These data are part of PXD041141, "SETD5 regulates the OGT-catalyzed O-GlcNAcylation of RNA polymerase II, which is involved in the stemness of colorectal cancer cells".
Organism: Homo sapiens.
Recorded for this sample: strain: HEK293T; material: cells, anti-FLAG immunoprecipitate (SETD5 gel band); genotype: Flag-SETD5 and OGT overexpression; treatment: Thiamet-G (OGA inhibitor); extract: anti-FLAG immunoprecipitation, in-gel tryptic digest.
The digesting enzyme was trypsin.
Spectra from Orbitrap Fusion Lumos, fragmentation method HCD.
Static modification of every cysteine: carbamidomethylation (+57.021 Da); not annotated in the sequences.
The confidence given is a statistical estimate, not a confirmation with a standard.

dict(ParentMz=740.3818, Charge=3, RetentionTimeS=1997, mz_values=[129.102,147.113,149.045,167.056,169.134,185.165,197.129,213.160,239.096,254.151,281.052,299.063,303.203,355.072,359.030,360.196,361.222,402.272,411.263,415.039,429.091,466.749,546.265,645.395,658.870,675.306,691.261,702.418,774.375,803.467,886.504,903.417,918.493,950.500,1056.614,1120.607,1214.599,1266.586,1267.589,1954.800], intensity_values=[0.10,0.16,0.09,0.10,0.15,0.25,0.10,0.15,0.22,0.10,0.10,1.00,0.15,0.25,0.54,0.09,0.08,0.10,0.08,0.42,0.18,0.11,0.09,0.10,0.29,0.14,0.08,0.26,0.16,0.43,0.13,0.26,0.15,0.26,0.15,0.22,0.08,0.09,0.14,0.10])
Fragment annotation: 147.113 is y1+, 303.203 is y3+, 402.272 is y4+, 645.395 is y7+, 702.418 is y8+, 803.467 is y9+, 950.500 is y10+, 1120.607 is y12+, 658.870 is y14++, 213.160 is b2+, 360.196 is b3+, 546.265 is b5+, 675.306 is b6+, 774.375 is b7+, 903.417 is b8+, 129.102 is y1-H2O+, 886.504 is y10-CH4SO+, 466.749 is y10-H2O++, 1056.614 is y12-CH4SO+, 185.165 is a2+, 169.134 is internal PV-CO, 197.129 is internal PV, 254.151 is internal PVG
Likeliest peptide: VIM[Oxidation]GEEVEPVGLM[Oxidation]TGSGVVGVK, 99%
Mods: oxidation on M3 and oxidation on M13 | Elemental formula: C95H163N23O33S2 | Calculated mass: 2218.1225 Da | Error: +0.5 ppm | Explained intensity: 52% | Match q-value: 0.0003 | Protein: Multifunctional protein CAD (CAD, P27708) | Protein positions: 1241-1262 | Organism: Homo sapiens | Stretches of unproven order: V1-I2, G4-E5, P9-V10, G11-L12, S16-V18, G20-V21